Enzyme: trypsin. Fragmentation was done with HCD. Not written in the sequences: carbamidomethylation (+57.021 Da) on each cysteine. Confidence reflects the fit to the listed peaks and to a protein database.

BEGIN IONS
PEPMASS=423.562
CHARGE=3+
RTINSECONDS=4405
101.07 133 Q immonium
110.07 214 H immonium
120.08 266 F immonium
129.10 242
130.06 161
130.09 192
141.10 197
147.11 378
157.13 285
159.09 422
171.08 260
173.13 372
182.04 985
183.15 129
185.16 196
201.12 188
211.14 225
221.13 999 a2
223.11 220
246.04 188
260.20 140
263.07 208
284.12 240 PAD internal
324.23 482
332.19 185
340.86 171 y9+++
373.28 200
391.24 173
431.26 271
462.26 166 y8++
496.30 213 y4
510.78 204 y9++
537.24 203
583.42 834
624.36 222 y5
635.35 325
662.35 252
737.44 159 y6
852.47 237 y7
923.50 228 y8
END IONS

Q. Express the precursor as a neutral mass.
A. Multiplying (m/z − 1.00728) by 3 gives a neutral mass of 1267.664 Da.

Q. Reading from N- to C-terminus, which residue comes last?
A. That is arginine (R).

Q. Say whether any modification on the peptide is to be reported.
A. Negative.

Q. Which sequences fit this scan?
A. TFPADIQHLAR
Reliability: 99%